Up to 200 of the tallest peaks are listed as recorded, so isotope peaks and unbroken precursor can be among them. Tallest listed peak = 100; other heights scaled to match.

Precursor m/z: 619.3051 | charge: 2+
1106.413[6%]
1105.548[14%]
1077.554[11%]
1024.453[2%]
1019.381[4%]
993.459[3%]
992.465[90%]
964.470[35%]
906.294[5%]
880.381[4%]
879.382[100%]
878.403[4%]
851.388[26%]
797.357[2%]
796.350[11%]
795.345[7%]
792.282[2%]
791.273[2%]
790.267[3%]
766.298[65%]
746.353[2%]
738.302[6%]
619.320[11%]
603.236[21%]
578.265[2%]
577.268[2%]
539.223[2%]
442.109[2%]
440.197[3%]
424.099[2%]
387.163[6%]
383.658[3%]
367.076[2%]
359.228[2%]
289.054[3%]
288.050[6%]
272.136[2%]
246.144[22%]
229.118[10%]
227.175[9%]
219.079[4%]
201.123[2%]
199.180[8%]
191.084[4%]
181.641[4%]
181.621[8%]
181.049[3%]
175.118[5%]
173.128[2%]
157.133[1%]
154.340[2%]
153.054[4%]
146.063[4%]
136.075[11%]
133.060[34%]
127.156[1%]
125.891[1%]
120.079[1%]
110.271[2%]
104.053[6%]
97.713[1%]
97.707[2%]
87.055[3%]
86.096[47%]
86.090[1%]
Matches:
1) RDDSEYLLLN [99%]
Modifications: none
Elemental formula: C53H84N14O20
Theoretical neutral mass: 1236.5986 Da
Precursor error: -2.4 ppm
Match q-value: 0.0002
Precursor neutral mass: 1236.596 Da
Stretches of unproven order: R1-D2, S4-E5
Ions assigned: immonium L/I (86.096); immonium N (87.055); y1+ (133.060); immonium Y (136.075); internal LL-CO (199.180); internal LL (227.175); y2-NH3+ (229.118); y2+ (246.144); b2+ (272.136); y3+ (359.228); b3+ (387.163); b7++ (440.197); b5+ (603.236); a6+ (738.302); b6+ (766.298); a7+ (851.388); b7+ (879.382); b7+ 13C (880.381); a8+ (964.470); b8+ (992.465); a9+ (1077.554); b9+ (1105.548)

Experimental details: organism=Arabidopsis thaliana. Sample conditions: genotype: DCS2 overexpression (YFP tag); treatment: immunoprecipitation bait DCS2 (YFP tag). Proteins were subjected to digestion with trypsin. Measured on Orbitrap Fusion (HCD).